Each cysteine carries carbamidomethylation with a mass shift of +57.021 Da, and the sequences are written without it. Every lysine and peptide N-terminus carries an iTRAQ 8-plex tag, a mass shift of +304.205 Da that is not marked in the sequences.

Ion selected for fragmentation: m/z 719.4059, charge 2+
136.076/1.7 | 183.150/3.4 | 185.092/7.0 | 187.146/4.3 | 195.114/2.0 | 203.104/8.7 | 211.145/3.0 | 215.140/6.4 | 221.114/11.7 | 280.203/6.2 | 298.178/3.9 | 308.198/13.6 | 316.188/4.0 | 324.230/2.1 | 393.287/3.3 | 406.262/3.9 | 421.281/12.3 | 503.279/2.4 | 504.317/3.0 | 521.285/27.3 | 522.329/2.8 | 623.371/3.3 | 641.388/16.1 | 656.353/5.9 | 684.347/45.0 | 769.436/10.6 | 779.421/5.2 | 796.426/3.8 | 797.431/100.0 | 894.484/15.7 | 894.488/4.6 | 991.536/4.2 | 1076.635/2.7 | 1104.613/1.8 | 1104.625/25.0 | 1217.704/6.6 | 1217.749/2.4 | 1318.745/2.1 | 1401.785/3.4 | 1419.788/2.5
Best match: TDYLPPILTT
Estimated probability: 99%
Modifications: only the fixed ones | Molecular formula: C60[13C]7H108N13[15N]O20 | Theoretical neutral mass: 1436.8070 Da | Explained intensity: 85% | Bonds covered: 9 of 9 | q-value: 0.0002 | Stretches of unproven order: none
Annotated peaks:
136.076/1.7 = imm(Y) | 183.150/3.4 = int(LP-CO) | 185.092/7.0 = ? | 187.146/4.3 = ? | 195.114/2.0 = int(PP) | 203.104/8.7 = y2-H2O | 211.145/3.0 = int(LP) | 215.140/6.4 = int(LT) | 221.114/11.7 = y2 | 280.203/6.2 = ? | 298.178/3.9 = ? | 308.198/13.6 = int(LPP) | 316.188/4.0 = y3-H2O | 324.230/2.1 = int(PIL) | 393.287/3.3 = ? | 406.262/3.9 = b1 | 421.281/12.3 = int(LPPI) | 503.279/2.4 = b2-H2O | 504.317/3.0 = ? | 521.285/27.3 = b2 | 522.329/2.8 = int(PPILT) | 623.371/3.3 = y6-H2O | 641.388/16.1 = y6 | 656.353/5.9 = a3 | 684.347/45.0 = b3 | 769.436/10.6 = a4 | 779.421/5.2 = b4-H2O | 796.426/3.8 = ? | 797.431/100.0 = b4 | 894.484/15.7 = ? | 894.488/4.6 = b5 | 991.536/4.2 = b6 | 1076.635/2.7 = ? | 1104.613/1.8 = ? | 1104.625/25.0 = b7 | 1217.704/6.6 = b8 | 1217.749/2.4 = ? | 1318.745/2.1 = b9 | 1401.785/3.4 = ? | 1419.788/2.5 = ?

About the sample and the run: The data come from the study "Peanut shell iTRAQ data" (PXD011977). This one is from Arachis hypogaea. Proteomic identification and quantitation of peanut shells under different treatment conditions. Samples were iTRAQ-labelled, pooled into two multiplexed sets, and each set was separated into high-pH reversed-phase fractions analysed by LC-MS/MS. The digest was prepared with trypsin. Data acquired on TripleTOF 5600.